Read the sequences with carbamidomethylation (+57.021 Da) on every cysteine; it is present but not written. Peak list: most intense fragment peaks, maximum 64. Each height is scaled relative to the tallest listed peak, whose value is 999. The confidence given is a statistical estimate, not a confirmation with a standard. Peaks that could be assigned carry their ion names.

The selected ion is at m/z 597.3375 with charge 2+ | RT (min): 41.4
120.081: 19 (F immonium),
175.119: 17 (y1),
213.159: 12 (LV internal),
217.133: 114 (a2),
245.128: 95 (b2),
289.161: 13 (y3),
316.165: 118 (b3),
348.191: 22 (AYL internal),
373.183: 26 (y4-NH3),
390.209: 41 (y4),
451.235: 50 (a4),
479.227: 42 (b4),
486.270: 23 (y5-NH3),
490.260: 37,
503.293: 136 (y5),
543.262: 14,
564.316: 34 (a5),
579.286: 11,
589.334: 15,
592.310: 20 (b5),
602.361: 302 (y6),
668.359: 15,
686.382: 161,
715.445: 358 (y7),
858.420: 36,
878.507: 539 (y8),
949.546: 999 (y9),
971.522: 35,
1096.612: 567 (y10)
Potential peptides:
  PFAYLVLTGGR	near certain
Mods: none
Elemental formula: C57H88N14O14
Calculated mass: 1192.6604 Da
Matched intensity: 92%
Precursor neutral mass: 1192.660 Da
Order not fixed by the main ion series: none

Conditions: The sample originates from Polytomella sp. SAG 198.80. Recorded for this sample: strain: SAG 198.80; material: cells; medium: HBP medium with butyrate (1 gC/L); time: exponential growth phase. The peptides come from proteins digested with trypsin. Data were collected on Q Exactive HF.